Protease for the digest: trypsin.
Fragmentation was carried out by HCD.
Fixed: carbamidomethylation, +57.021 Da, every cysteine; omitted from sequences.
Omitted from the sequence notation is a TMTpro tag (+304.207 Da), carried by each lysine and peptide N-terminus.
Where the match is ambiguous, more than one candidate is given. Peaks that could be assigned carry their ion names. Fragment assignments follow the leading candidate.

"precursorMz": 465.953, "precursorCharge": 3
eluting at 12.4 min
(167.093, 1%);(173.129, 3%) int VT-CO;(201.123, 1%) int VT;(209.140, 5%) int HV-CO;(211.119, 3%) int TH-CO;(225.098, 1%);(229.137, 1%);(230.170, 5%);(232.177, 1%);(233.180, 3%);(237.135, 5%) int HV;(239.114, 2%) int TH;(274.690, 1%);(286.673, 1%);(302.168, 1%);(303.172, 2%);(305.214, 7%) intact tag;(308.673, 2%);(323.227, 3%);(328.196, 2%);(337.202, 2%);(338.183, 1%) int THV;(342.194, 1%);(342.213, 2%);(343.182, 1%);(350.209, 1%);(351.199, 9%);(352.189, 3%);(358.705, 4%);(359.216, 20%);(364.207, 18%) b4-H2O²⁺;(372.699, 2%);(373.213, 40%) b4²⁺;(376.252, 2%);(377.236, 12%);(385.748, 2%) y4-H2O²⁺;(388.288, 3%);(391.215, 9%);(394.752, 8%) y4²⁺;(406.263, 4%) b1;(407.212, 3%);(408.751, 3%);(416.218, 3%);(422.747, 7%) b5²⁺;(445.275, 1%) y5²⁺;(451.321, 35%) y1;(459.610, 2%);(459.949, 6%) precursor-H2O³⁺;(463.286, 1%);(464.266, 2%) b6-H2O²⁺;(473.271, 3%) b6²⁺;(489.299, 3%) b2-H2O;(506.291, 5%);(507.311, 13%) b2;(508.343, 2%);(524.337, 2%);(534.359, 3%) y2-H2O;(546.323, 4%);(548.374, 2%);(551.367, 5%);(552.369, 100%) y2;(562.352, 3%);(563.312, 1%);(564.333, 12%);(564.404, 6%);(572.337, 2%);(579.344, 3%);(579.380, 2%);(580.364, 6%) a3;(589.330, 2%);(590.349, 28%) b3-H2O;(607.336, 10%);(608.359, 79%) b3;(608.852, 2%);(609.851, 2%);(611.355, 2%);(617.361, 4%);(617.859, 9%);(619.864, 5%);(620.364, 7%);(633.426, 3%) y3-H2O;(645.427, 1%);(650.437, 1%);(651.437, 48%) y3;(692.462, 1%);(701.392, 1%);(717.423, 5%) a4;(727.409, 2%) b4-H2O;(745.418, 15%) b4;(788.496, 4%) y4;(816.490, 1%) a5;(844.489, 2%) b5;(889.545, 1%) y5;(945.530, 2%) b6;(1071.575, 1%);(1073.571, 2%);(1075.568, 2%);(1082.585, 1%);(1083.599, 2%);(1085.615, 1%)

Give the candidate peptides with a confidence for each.
TTTHVTK
Probability: 99%

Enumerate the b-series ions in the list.
b1, b2, b3, b4, b5 and b6.